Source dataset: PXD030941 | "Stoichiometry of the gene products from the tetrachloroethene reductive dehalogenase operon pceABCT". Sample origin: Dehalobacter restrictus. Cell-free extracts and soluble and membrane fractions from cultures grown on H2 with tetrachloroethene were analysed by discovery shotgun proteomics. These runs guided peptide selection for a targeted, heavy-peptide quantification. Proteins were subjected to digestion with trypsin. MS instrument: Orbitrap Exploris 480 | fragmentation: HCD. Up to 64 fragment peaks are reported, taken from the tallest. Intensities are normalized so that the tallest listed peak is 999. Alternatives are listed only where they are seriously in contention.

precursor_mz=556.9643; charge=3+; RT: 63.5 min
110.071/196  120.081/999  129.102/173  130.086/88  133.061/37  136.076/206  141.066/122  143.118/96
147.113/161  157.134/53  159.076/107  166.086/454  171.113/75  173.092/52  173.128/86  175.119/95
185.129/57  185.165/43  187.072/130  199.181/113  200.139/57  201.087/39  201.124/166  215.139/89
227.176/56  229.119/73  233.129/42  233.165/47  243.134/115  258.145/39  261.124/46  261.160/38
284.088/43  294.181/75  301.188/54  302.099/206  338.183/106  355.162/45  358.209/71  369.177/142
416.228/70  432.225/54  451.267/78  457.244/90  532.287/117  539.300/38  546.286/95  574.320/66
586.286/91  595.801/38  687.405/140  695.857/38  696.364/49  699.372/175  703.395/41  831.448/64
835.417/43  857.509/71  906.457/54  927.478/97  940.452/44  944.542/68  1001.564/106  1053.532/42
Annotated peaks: 166.09 -> y1 +F, 201.12 -> b2 +VT, 338.18 -> b3 +H, 451.27 -> b4 +L, 831.45 -> b8, 416.23 -> b8++, 546.29 -> b10++ +PY, 695.86 -> b13++ +IEG, 261.16 -> y2-H2O, 173.13 -> a2, 110.07 -> Imm-H, 120.08 -> Imm-F, 136.08 -> Imm-Y, 696.36 -> b13++ isotope
Interpretation: VTHLVGSHPYIEGLF (firm)
Molecular formula: C79H117N19O21 | Backbone bonds with an ion: 7 of 14 | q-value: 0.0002 | Neutral mass: 1667.871 Da | Stretches of unproven order: V1-T2, V5-H8, P9-Y10, I11-G13